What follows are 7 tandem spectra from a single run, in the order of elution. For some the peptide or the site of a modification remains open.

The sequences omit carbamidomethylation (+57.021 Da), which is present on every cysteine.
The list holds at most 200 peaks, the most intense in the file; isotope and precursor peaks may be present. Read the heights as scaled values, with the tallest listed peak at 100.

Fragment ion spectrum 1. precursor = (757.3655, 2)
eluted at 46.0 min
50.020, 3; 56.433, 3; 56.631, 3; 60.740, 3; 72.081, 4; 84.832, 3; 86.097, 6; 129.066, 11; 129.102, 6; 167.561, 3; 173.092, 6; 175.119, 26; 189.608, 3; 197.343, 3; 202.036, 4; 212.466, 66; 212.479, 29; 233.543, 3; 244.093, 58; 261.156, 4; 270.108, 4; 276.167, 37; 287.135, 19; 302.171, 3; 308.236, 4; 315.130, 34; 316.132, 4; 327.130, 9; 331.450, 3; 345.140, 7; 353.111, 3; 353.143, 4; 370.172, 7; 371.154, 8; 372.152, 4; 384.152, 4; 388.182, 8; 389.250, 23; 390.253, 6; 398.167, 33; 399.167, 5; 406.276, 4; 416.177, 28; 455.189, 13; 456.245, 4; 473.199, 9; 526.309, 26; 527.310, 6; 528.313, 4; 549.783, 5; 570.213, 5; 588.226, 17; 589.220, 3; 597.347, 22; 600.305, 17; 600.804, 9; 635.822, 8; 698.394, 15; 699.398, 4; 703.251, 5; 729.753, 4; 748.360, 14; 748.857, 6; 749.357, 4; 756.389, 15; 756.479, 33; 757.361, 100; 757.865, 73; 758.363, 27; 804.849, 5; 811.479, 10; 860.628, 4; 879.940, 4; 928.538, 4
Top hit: AGDATGDDLTAHITR
Confidence in the match: very high, 99%
Backbone bonds with an ion: 13 of 14; From protein: Large subunit ribosomal protein L13e (CNAG_06095, J9W2G5)
Fragment annotation: y1 175.119; y2 276.167; y3 389.250; y4 526.309; y5 597.347; y6 698.394; y7 811.479; y10 2+ 549.783; y11 2+ 600.305; y12 2+ 635.822; b2 129.066; b3 244.093; b4 315.130; b5 416.177; b6 473.199; b7 588.226; b8 703.251; b5-H2O 398.167; b6-H2O 455.189; b7-H2O 570.213; a4 287.135; a5 388.182; precursor-H2O 2+ 748.360; precursor 2+ 757.361; AT internal 173.092; GDAT internal 345.140; imm. L/I 86.097; b4 iso1 316.132; y3 iso1 390.253; b5-H2O iso1 399.167; y4 iso1 527.310; y4 iso2 528.313; y11 2+ iso1 600.804; y6 iso1 699.398; precursor-H2O 2+ iso1 748.857; precursor-H2O 2+ iso2 749.357; precursor 2+ iso1 757.865; precursor 2+ iso2 758.363

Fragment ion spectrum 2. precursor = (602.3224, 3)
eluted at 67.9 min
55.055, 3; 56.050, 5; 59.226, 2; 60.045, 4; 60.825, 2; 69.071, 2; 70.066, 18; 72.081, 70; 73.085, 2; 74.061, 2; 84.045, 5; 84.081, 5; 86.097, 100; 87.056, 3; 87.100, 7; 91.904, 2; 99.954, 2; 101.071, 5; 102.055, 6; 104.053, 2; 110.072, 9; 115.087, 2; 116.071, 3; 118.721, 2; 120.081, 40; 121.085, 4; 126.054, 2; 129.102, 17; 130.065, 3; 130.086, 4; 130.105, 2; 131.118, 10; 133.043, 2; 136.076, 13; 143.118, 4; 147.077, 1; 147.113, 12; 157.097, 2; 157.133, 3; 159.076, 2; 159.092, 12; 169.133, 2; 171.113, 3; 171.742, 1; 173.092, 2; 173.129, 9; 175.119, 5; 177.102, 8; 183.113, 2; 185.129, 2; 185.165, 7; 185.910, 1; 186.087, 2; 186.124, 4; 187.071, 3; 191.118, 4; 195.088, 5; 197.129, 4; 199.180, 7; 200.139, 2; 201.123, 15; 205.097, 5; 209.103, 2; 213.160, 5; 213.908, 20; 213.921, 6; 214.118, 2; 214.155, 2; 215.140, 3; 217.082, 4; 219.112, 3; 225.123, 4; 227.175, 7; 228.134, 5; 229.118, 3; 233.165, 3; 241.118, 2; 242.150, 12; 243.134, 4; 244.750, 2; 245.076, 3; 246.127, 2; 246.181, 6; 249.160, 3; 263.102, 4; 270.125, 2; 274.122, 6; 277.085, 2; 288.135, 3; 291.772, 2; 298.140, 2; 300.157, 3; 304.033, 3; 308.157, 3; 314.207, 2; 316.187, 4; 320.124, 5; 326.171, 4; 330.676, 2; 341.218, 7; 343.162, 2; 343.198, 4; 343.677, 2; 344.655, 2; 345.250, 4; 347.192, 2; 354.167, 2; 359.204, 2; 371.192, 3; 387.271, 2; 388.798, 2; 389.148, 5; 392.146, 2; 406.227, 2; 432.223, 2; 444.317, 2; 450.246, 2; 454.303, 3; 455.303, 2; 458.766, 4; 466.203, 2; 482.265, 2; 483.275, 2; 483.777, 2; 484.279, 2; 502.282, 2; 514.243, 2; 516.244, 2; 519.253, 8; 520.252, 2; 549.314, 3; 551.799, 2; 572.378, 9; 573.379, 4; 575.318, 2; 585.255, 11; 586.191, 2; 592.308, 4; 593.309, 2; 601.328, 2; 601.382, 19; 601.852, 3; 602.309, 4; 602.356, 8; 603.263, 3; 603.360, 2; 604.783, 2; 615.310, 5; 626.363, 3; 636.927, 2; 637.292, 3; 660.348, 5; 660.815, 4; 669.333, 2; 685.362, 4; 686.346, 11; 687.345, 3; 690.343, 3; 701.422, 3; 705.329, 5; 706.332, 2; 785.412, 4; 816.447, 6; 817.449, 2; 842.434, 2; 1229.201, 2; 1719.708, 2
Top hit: KSGNEVAVGFDEGAVVVK
Confidence in the match: very high, 99%
Backbone bonds with an ion: 12 of 17; From protein: Coatomer subunit beta' (CNAG_04074, J9VLV1)
Fragment annotation: y1 147.113; y1 2+ 74.061; y2 246.181; y3 345.250; y3 2+ 173.129; y4 444.317; y6 572.378; y7 701.422; y8 816.447; y9 2+ 482.265; b5 516.244; b6 615.310; b6 2+ 308.157; b7 686.346; b7 2+ 343.677; b8 785.412; b9 842.434; y1-H2O 129.102; y1-NH3 130.086; y11-NH3 2+ 551.799; b13-NH3 2+ 637.292; AVG internal 228.134; EVA internal 300.157; GFD internal 320.124; NEV internal 343.162; FDE internal 392.146; imm. S 60.045; imm. V 72.081; imm. E-H2O 84.045; imm. K-NH3 84.081; imm. N 87.056; imm. E 102.055; imm. F 120.081; imm. V iso1 73.085; imm. F iso1 121.085; y1-H2O iso1 130.105; y6 iso1 573.379; b7 iso1 687.345; y8 iso1 817.449

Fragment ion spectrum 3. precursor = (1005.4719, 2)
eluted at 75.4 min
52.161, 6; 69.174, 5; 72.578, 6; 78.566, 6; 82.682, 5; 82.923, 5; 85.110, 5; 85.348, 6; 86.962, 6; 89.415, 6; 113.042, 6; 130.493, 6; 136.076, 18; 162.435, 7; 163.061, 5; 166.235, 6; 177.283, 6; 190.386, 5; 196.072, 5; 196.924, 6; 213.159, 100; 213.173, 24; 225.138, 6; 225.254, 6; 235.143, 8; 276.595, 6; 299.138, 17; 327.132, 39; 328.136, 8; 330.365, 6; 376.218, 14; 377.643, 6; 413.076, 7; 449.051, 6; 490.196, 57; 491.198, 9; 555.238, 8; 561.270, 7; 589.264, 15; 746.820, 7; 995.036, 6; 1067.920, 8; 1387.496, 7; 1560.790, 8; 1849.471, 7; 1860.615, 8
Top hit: YYYVTDSSTPSLDAATQK
Confidence in the match: low, 60%
Fragment annotation: y3 376.218; b2 327.132; b3 490.196; b4 589.264; a2 299.138; a4 561.270; imm. Y 136.076; b2 iso1 328.136; b3 iso1 491.198

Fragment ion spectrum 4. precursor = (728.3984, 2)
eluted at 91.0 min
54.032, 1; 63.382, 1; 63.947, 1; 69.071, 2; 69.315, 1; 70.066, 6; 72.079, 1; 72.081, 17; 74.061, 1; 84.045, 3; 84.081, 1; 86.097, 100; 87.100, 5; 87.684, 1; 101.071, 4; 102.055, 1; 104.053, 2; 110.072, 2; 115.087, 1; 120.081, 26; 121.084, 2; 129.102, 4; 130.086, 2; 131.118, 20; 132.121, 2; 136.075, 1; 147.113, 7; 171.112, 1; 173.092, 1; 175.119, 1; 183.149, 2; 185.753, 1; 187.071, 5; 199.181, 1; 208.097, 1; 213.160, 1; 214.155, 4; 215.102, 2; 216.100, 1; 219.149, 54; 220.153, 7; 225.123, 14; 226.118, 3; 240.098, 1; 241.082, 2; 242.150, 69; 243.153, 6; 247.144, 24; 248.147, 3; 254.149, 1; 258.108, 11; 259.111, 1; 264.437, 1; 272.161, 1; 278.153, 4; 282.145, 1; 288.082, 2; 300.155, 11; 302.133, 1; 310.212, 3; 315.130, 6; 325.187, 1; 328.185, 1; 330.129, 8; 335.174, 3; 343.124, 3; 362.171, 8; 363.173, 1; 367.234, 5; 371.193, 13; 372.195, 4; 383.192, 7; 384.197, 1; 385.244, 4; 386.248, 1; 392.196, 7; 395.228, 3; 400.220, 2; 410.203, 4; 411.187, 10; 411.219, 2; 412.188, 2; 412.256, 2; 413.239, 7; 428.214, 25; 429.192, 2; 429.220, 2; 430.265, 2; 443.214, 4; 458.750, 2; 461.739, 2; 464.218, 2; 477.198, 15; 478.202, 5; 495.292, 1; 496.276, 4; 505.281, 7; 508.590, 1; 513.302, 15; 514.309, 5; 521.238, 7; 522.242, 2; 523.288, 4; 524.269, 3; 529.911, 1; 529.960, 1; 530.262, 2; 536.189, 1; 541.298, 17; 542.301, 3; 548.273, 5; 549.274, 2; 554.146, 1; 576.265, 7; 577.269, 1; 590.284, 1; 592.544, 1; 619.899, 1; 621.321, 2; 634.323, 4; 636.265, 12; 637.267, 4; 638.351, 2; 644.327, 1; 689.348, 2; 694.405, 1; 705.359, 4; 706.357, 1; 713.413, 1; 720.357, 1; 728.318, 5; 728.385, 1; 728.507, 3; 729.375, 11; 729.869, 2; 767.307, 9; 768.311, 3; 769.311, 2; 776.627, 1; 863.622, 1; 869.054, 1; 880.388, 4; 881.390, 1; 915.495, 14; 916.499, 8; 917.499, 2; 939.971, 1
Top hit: IQEGLPLAEINMK
Confidence in the match: very high, 99%
Backbone bonds with an ion: 11 of 12; From protein: Xenobiotic reductase (CNAG_01112, J9VR03)
Fragment annotation: y1 147.113; y2 278.153; y3 392.196; y4 505.281; y5 634.323; y6 705.359; y8 915.495; b2 242.150; b3 371.193; b4 428.214; b5 541.298; b6 638.351; y1-H2O 129.102; y1-NH3 130.086; b2-NH3 225.123; b4-H2O 410.203; b4-NH3 411.187; b5-H2O 523.288; b5-NH3 524.269; b6-NH3 621.321; a2 214.155; a4 400.220; a5 513.302; GL internal 171.112; EG internal 187.071; QE-H2O internal 240.098; QE internal 258.108; EGL-H2O internal 282.145; EGL internal 300.155; QEG internal 315.130; imm. P 70.066; imm. E-H2O 84.045; imm. K-NH3 84.081; imm. L/I 86.097; imm. Q 101.071; imm. E 102.055; imm. M 104.053; imm. L/I iso1 87.100; b2 iso1 243.153; QE internal iso1 259.111; b3 iso1 372.195; b4-NH3 iso1 412.188; b4 iso1 429.220; a5 iso1 514.309; b5 iso1 542.301; y6 iso1 706.357; y8 iso1 916.499; y8 iso2 917.499

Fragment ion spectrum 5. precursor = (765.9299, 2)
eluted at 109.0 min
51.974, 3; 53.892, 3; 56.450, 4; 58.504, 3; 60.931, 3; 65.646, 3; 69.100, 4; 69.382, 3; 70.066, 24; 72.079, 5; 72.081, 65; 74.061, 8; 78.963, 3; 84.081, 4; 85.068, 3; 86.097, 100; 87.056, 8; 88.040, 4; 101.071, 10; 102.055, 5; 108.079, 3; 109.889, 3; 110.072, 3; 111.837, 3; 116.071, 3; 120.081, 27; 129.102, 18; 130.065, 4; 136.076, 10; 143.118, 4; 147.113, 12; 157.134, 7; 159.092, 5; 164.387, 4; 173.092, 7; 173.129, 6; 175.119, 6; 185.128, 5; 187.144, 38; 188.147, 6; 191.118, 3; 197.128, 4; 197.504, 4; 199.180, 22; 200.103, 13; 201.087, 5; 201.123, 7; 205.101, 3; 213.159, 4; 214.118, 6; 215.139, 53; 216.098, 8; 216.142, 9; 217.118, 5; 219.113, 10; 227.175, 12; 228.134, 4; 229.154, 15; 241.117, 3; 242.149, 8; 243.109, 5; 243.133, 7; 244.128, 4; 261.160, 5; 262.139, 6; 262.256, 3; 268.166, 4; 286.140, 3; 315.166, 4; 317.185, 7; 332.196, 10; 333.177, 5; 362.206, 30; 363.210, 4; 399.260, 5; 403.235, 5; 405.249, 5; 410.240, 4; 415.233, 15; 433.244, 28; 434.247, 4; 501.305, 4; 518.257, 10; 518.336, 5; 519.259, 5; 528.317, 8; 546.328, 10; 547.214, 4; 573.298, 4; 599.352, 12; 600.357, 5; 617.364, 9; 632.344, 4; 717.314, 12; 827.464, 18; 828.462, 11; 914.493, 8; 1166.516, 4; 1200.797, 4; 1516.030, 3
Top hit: TLFALASPVLGQADK
Confidence in the match: very high, 99%
Backbone bonds with an ion: 10 of 14; From protein: U3 small nucleolar RNA-associated protein 5 (CNAG_03602, J9VI77)
Fragment annotation: y1 147.113; y2 262.139; y3 333.177; y5 518.257; y8 827.464; y9 914.493; b2 215.139; b3 362.206; b4 433.244; b5 546.328; b6 617.364; y1-H2O 129.102; y2-H2O 244.128; y3-H2O 315.166; b2-H2O 197.128; b4-H2O 415.233; b5-H2O 528.317; b6-H2O 599.352; a1 74.061; a2 187.144; a4 405.249; a5 518.336; AL-CO internal 157.134; AL internal 185.128; FA-CO internal 191.118; QA internal 200.103; VL internal 213.159; FA internal 219.113; LF internal 261.160; LFA internal 332.196; FALA internal 403.235; imm. P 70.066; imm. V 72.081; imm. K-NH3 84.081; imm. L/I 86.097; imm. D 88.040; imm. Q 101.071; imm. F 120.081; a2 iso1 188.147; b2 iso1 216.142; b3 iso1 363.210; b4 iso1 434.247; y5 iso1 519.259; b6-H2O iso1 600.357; y8 iso1 828.462

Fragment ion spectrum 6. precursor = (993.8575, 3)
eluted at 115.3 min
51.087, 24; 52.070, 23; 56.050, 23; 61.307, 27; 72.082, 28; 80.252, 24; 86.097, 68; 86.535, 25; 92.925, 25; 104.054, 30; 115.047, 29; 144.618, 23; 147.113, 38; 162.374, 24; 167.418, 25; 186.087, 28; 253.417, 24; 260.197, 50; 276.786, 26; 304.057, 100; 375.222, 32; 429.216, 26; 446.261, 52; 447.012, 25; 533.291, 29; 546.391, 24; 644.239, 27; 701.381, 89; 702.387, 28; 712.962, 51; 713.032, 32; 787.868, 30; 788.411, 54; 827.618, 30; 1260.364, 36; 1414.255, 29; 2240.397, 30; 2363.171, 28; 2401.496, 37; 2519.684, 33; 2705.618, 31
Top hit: VPLDIHAPATATPTMVIAFGTSSPASADLK
Confidence in the match: low, 60%
Fragment annotation: y1 147.113; y2 260.197; y3 375.222; y4 446.261; y5 533.291; y7 701.381; y8 788.411; PTMV internal 429.216; imm. V 72.082; imm. L/I 86.097; imm. M 104.054; y7 iso1 702.387

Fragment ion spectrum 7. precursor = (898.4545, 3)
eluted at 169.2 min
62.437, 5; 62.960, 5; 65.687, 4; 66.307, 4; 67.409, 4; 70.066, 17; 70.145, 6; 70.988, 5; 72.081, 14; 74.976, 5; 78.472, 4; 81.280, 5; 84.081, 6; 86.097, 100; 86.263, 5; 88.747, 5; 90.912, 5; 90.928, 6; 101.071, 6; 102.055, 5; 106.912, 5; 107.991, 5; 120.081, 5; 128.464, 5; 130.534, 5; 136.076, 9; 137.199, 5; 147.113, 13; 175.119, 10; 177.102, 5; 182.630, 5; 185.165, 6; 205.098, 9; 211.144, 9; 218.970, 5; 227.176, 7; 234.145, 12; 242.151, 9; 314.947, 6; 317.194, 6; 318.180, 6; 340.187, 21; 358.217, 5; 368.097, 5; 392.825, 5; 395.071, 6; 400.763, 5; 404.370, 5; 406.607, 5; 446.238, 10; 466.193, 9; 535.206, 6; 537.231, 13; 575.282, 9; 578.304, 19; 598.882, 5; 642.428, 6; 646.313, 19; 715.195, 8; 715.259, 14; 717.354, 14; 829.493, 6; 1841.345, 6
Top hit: GFIQEIELNHDLEPLEVAAEEAAR
Confidence in the match: high, 90%
Backbone bonds with an ion: 9 of 23; From protein: Fatty acid synthase subunit alpha, fungi type (CNAG_02100, J9VSX5)
Fragment annotation: y1 175.119; y3 317.194; y6 646.313; y7 717.354; y11 2+ 578.304; b2 205.098; b3 318.180; b4 446.238; b5 575.282; a2 177.102; PL internal 211.144; IQ internal 242.151; LEP internal 340.187; imm. P 70.066; imm. V 72.081; imm. L/I 86.097; imm. Q 101.071; imm. E 102.055; imm. F 120.081

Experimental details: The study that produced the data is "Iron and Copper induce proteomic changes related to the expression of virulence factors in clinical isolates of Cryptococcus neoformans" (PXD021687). The specimen is from Cryptococcus neoformans VNI. Sample conditions: strain: clinical isolate 2807 (VNI); material: cytoplasmic protein extract of yeast cells; medium: minimal medium. Enzyme used for proteolysis: trypsin. The instrument in this experiment was Q Exactive HF.